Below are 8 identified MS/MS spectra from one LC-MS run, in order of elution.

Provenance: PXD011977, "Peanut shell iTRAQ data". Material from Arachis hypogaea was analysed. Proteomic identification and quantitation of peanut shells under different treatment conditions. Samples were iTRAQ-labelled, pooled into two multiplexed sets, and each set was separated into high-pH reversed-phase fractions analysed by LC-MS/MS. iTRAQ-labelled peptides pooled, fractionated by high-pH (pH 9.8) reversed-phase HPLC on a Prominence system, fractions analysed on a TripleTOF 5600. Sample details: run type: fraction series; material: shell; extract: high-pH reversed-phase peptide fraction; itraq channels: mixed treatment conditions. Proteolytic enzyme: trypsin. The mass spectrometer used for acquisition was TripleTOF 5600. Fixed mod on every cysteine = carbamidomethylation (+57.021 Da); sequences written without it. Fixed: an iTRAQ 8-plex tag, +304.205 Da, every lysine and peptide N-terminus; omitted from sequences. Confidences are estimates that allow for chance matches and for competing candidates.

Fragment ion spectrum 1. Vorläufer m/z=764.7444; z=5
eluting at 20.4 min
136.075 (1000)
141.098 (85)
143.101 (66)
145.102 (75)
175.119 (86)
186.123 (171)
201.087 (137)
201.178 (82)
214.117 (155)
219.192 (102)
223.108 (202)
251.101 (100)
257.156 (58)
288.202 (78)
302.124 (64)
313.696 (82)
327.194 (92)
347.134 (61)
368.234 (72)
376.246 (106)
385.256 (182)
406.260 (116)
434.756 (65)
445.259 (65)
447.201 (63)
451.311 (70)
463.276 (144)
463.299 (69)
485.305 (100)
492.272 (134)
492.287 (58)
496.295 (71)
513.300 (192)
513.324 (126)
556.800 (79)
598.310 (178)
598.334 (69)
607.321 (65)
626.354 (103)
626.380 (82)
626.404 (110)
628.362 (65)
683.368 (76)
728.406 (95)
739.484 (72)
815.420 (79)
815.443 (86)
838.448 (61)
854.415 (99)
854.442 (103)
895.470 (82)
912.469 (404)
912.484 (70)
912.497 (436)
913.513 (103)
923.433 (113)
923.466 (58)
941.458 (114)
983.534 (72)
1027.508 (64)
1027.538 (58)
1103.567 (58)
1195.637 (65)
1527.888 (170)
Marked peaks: 175.119 -> y1, 288.202 -> y2, 385.256 -> y3, 513.324 -> y4, 257.156 -> y4^2, 728.406 -> y6, 815.443 -> y7, 912.484 -> y8, 1027.508 -> y9, 406.260 -> b1, 463.276 -> b2, 626.354 -> b3, 683.368 -> b4, 854.442 -> b7, 941.458 -> b8, 368.234 -> y3-17, 496.295 -> y4-17, 895.470 -> y8-17, 923.466 -> b8-18, 136.075 -> immonium Y
Rank 1: TGYGGGGSYGSSYGGGGTYGSSYGTSYDPSTNQPIR
Probability correct: 90%
Next best: none in contention
Calculated monoisotopic mass: 3818.6875 Da; Measured neutral mass: 3818.686 Da; Order taken from the database: Y9-Y27, T31-N32

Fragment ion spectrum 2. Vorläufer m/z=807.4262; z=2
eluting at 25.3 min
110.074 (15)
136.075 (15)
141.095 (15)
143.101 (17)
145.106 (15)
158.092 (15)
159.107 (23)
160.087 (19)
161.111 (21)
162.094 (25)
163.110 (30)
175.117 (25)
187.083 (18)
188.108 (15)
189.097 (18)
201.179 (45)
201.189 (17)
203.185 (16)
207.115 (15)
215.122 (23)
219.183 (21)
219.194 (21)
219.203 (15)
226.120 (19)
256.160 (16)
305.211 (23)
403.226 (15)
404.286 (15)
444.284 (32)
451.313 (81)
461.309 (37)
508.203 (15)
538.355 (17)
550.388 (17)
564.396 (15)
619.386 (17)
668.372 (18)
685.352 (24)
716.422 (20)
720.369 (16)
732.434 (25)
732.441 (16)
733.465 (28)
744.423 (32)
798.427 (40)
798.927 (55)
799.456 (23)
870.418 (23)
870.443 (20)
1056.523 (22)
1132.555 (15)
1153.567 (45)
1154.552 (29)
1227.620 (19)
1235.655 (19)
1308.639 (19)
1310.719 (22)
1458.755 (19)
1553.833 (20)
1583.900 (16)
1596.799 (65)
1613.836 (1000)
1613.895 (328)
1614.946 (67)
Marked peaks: 175.117 -> y1, 870.418 -> y7, 461.309 -> b1, 744.423 -> b4, 720.369 -> b10^2, 158.092 -> y1-17, 1613.836 -> parent, 305.211 -> whole tag
Rank 1: RGPEWFASFGR
Probability correct: 90%
Next best: none in contention
Calculated monoisotopic mass: 1612.8417 Da; Measured neutral mass: 1612.838 Da; Order taken from the database: G2-E4, W5-G10

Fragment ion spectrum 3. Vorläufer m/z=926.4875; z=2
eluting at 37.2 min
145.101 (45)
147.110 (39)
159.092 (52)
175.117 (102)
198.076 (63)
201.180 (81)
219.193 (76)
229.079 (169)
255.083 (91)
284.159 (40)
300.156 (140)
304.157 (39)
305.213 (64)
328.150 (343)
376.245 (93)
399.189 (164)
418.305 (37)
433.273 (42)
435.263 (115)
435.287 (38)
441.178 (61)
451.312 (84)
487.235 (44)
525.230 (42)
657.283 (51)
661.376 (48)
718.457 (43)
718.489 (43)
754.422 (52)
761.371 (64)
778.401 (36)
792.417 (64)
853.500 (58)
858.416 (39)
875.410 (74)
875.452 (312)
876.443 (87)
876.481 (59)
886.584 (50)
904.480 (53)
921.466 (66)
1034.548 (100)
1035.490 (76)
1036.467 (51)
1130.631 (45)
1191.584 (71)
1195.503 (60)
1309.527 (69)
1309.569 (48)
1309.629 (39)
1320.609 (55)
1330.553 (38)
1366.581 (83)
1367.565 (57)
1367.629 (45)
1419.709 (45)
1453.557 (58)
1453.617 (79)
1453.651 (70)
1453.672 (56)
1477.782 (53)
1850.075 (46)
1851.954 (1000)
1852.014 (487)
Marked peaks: 175.117 -> y1, 1191.584 -> y12, 1320.609 -> y13, 1419.709 -> y14, 376.245 -> b1, 433.273 -> b2, 661.376 -> b4, 792.417 -> b5, 1851.954 -> parent, 159.092 -> immonium W, 305.213 -> whole tag
Rank 1: AGVEMWTAVIGGSGGR
Probability correct: 90%
Next best: none in contention
Calculated monoisotopic mass: 1850.9616 Da; Measured neutral mass: 1850.960 Da; Order taken from the database: W6-G15

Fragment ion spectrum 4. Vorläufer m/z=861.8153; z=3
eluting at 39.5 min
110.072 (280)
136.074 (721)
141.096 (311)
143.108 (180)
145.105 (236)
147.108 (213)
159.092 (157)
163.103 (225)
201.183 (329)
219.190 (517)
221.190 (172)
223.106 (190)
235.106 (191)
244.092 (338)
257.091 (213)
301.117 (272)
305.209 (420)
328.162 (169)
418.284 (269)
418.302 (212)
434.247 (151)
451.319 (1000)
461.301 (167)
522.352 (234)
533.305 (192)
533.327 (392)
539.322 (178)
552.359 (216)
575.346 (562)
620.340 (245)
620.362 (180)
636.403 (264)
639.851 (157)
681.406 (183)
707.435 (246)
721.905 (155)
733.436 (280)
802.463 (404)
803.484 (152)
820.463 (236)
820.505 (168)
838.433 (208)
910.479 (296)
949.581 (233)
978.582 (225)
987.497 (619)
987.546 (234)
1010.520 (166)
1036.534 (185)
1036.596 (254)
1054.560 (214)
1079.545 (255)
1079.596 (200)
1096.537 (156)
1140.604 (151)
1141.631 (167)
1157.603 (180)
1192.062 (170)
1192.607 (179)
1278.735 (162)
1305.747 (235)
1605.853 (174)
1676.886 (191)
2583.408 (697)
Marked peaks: 451.319 -> y1, 978.582 -> y7, 1141.631 -> y8, 1278.735 -> y9, 639.851 -> y9^2, 1305.747 -> b10, 721.905 -> b11^2, 1605.853 -> b12, 1676.886 -> b13, 110.072 -> immonium H, 136.074 -> immonium Y, 305.209 -> whole tag
Rank 1: AGPISYADLIHYAAQSAVK
Probability correct: 90%
Next best: none in contention
Calculated monoisotopic mass: 2582.4318 Da; Measured neutral mass: 2582.424 Da; Order taken from the database: A1-I10, A14-V18

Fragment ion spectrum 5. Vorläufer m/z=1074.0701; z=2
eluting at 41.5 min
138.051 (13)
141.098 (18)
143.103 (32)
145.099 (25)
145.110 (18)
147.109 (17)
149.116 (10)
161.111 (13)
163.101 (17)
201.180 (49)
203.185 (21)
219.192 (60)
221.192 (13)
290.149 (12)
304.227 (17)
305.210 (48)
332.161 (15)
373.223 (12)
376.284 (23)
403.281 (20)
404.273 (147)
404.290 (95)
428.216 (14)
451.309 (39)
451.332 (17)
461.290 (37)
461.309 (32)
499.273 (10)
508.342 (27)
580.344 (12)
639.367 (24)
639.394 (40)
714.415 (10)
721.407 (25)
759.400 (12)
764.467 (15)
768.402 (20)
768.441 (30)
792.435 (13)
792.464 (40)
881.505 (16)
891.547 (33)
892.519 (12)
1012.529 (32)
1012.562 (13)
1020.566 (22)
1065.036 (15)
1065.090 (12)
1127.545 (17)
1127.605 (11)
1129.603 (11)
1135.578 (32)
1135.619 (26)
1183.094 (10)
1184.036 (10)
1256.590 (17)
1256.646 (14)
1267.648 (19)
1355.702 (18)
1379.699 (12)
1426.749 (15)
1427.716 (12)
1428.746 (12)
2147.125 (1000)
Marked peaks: 451.309 -> y1, 508.342 -> y2, 639.367 -> y3, 881.505 -> y5, 1012.562 -> y6, 1355.702 -> y9, 1426.749 -> y10, 461.309 -> b2, 721.407 -> b4, 792.464 -> b5, 1020.566 -> b7, 1135.578 -> b8, 1379.699 -> b10, 376.284 -> a1, 2147.125 -> parent, 305.210 -> whole tag
Rank 1: VGPYAVEDMIEMGK
Probability correct: 90%
Next best: none in contention
Calculated monoisotopic mass: 2146.1264 Da; Measured neutral mass: 2146.126 Da; Order taken from the database: V1-G2, P3-Y4, V6-E7

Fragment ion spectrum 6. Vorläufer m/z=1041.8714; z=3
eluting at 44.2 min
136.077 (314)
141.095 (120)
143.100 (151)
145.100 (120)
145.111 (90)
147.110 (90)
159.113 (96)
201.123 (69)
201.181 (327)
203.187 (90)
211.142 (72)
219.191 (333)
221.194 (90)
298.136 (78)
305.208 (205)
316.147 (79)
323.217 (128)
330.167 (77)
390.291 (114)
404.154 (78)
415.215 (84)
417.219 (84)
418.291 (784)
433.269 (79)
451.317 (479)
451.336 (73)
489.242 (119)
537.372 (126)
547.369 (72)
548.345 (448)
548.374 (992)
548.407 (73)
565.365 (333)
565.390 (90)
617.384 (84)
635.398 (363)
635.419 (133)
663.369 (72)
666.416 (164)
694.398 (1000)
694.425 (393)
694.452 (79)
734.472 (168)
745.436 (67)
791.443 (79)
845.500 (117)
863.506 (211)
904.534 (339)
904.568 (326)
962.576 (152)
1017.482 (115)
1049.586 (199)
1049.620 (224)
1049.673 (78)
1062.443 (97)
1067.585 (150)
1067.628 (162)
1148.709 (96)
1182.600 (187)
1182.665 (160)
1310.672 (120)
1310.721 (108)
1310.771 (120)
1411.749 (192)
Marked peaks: 451.317 -> y1, 548.374 -> y2, 635.398 -> y3, 734.472 -> y4, 863.506 -> y5, 962.576 -> y6, 1049.620 -> y7, 418.291 -> b1, 565.365 -> b2, 694.398 -> b3, 904.534 -> b5, 1067.628 -> b6, 1310.672 -> b8, 1411.749 -> b9, 617.384 -> y3-18, 845.500 -> y5-18, 1049.586 -> b6-18, 537.372 -> a2, 666.416 -> a3, 211.142 -> internal PI, 298.136 -> internal SVE-18, 316.147 -> internal SVE, 415.215 -> internal VSVE, 136.077 -> immonium Y, 305.208 -> whole tag
Rank 1: LFEPIYDQTDGGDGYVSVEVSPK
Probability correct: 99%
Next best: none in contention
Calculated monoisotopic mass: 3122.5909 Da; Measured neutral mass: 3122.592 Da; Order taken from the database: P4-I5, D7-Q8, D10-V16

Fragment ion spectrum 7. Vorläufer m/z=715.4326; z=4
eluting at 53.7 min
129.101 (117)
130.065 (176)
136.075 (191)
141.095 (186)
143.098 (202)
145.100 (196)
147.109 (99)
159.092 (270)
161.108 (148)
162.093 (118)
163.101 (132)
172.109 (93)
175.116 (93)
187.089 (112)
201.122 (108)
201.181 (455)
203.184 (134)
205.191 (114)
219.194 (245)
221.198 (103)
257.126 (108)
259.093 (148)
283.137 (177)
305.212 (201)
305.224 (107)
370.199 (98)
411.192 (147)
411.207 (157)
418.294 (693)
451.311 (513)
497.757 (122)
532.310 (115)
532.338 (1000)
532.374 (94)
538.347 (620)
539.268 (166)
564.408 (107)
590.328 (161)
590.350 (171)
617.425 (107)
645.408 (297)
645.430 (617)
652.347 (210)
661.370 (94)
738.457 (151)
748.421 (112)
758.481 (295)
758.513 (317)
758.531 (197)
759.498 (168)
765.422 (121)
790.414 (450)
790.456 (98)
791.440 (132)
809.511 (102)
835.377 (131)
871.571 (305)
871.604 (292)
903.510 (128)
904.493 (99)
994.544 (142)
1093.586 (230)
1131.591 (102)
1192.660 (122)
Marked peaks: 451.311 -> y1, 538.347 -> y2, 738.457 -> y4, 809.511 -> y5, 418.294 -> b1, 532.338 -> b2, 645.430 -> b3, 758.513 -> b4, 871.604 -> b5, 617.425 -> a3, 283.137 -> internal PGQ, 305.212 -> whole tag
Rank 1: INILLPGQQQLLVSEVATVSK
Probability correct: 90%
Next best: none in contention
Calculated monoisotopic mass: 2857.7102 Da; Measured neutral mass: 2857.701 Da; Order taken from the database: P6-V16, T18-V19

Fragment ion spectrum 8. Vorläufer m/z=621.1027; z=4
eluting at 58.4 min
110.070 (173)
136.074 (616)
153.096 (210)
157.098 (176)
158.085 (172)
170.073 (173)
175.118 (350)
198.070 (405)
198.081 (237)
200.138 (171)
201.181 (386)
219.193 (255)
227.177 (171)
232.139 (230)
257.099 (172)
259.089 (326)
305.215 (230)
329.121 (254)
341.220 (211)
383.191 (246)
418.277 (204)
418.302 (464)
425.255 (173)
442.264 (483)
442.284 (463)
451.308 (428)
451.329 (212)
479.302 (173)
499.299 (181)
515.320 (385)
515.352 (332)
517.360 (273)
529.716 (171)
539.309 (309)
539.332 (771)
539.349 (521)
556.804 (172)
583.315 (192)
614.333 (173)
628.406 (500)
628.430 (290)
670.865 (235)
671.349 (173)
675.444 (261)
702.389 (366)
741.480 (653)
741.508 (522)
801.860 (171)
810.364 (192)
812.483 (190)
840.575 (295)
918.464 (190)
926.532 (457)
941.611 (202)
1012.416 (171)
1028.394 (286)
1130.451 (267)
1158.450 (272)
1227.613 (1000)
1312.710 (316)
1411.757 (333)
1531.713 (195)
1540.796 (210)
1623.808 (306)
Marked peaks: 175.118 -> y1, 515.320 -> y4, 628.406 -> y5, 741.508 -> y6, 840.575 -> y7, 941.611 -> y8, 418.302 -> b1, 517.360 -> b2, 675.444 -> b4, 812.483 -> b5, 926.532 -> b6, 499.299 -> b7^2, 556.804 -> b8^2, 1227.613 -> b9, 670.865 -> b10^2, 1411.757 -> b11, 1540.796 -> b12, 1623.808 -> b13-18, 341.220 -> internal LLN, 110.070 -> immonium H, 305.215 -> whole tag
Rank 1: LVTGHNADDIAETVLLNILR
Probability correct: 99%
Next best: none in contention
Calculated monoisotopic mass: 2480.3905 Da; Measured neutral mass: 2480.382 Da; Order taken from the database: T3-G4, N17-L19